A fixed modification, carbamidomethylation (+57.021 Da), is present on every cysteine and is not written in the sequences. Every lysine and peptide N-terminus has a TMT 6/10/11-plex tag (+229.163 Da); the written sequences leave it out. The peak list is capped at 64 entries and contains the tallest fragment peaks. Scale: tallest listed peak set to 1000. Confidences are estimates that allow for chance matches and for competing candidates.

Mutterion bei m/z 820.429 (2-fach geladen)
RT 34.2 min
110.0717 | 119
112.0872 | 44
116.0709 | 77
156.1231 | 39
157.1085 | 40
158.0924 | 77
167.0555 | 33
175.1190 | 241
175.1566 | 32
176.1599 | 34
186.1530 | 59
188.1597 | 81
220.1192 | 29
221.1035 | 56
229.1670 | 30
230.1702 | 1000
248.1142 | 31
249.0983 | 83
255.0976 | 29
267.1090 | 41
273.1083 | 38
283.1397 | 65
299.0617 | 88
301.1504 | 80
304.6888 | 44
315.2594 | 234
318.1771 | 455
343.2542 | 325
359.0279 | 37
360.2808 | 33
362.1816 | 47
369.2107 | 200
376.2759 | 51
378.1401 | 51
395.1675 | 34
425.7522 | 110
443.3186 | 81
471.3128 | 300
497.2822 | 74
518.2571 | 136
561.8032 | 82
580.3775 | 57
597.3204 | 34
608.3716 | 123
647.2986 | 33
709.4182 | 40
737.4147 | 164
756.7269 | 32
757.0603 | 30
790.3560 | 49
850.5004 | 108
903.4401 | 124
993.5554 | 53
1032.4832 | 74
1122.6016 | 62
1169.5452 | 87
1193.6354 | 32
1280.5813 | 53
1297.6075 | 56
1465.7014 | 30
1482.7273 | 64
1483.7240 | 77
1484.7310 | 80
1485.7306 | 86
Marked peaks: 175.1190: y1 +R, 318.1771: y2 +E(+14.02), 518.2571: y4 +AE, 647.2986: y5 +E, 790.3560: y6 +E(+14.02), 903.4401: y7 +L, 1032.4832: y8 +E, 1169.5452: y9 +H, 1297.6075: y10 +Q, 343.2542: b1 +I, 471.3128: b2 +Q, 608.3716: b3 +H, 737.4147: b4 +E, 850.5004: b5 +L, 425.7522: b5²⁺, 993.5554: b6 +E(+14.02), 497.2822: b6²⁺, 1122.6016: b7 +E, 561.8032: b7²⁺, 1193.6354: b8 +A, 597.3204: b8²⁺, 157.1085: y1-H2O, 158.0924: y1-NH3, 301.1504: y2-NH3, 1280.5813: y10-NH3, 315.2594: a1, 443.3186: a2, 580.3775: a3, 709.4182: a4, 249.0983: internal HE-H2O, 255.0976: internal E(+14.02)E-H2O, 267.1090: internal HE, 273.1083: internal E(+14.02)E, 395.1675: internal QHE, 110.0717: imm(H), 112.0872: imm(R-NH3), 230.1702: whole tag
Leading candidate: IQHELE(+14.02)EAEE(+14.02)R, 45% / LQHELE(+14.02)EAEE(+14.02)R, 45%

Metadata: This sample is of Mus musculus origin. The digest was prepared with trypsin. The instrument in this experiment was Q Exactive; ions were fragmented by HCD.